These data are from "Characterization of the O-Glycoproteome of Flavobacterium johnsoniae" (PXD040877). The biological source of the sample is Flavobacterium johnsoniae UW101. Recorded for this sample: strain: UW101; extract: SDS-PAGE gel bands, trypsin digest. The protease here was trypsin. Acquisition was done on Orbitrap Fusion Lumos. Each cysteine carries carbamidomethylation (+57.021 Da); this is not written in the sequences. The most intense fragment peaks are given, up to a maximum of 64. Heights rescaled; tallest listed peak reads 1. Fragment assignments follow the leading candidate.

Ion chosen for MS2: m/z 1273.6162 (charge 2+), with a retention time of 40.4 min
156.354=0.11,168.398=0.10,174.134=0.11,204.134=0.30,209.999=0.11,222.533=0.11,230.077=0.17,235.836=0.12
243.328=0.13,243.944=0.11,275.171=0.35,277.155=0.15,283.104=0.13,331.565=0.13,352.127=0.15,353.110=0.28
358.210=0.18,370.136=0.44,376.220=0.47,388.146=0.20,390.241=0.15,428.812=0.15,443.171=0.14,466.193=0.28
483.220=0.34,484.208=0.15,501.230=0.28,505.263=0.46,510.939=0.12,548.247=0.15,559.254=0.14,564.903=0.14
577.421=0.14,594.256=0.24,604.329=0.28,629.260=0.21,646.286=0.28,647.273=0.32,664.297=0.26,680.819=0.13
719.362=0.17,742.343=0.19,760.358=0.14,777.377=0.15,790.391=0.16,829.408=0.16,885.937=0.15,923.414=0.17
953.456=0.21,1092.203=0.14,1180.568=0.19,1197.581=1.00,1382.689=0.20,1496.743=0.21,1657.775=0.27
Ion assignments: 204.134 y2; 275.171 y3; 376.220 y4; 505.263 y5; 604.329 y6; 719.362 y7; 790.391 y8; 953.456 y9; 1197.581 y11; 1382.689 y13; 1496.743 y14; 230.077 b2; 388.146 b4; 501.230 b5; 664.297 b6; 777.377 b7; 358.210 y4-H2O; 370.136 b4-H2O; 483.220 b5-H2O; 484.208 b5-NH3; 646.286 b6-H2O; 647.273 b6-NH3; 760.358 b7-NH3; 277.155 int. LY; 390.241 int. LYI; 594.256 int. PFYAD
Top hit: DNGTLYILCNGKPFYADVETAGK (99%)
PTMs: only the fixed ones | Monoisotopic mass: 2545.2159 Da | Explained intensity: 62% | Bond coverage: 16 of 22 | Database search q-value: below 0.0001 | Protein match: Hypothetical lipoprotein (Fjoh_0092, A5FNU6) | Position in protein: 218-240 | Species: Flavobacterium johnsoniae | Order not shown by the fragments: D1-N2, G3-T4, L8-C9, G11-K12, P13-F14, G22-K23